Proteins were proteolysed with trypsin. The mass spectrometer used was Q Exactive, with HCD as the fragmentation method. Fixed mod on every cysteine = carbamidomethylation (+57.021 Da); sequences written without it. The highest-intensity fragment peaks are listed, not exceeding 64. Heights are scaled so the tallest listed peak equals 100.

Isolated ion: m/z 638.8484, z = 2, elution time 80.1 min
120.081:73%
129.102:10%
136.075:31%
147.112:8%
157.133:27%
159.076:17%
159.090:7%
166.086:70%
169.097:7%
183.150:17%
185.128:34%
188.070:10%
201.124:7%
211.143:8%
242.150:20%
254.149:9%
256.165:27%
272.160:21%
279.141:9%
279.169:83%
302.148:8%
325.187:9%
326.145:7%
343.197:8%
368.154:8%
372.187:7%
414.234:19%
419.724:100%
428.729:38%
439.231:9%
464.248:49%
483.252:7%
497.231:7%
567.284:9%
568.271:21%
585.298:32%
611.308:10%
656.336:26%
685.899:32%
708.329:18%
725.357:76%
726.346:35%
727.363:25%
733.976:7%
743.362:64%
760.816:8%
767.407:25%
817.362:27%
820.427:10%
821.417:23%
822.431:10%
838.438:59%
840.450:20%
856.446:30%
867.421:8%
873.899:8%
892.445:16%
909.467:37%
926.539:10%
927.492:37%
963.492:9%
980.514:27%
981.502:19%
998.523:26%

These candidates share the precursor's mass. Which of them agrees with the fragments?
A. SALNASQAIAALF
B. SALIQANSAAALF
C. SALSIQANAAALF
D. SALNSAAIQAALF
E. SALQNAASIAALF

E - SALQNAASIAALF. Matched b and y fragment ions: 8 for A, 8 for B, 7 for C, 7 for D and 10 for E.

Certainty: confident
Matched peaks: y2 = 279.169, b8-H2O = 725.357, Imm-F = 120.081, y1 = 166.086, b8 = 743.362, b9-H2O = 838.438, b10 = 927.492, b8-NH3 = 726.346, int. AL = 185.128, b6 = 585.298, b9 = 856.446, int. AL-CO = 157.133, b11-H2O = 980.514, int. IAA = 256.165, b7 = 656.336, b11 = 998.523, b3 = 272.160, b6-NH3 = 568.271, int. LQ = 242.150, b11-NH3 = 981.502, b2 = 159.076, b3-H2O = 254.149, b6-H2O = 567.284, int. AASI = 343.197, b5-NH3 = 497.231, int. SI = 201.124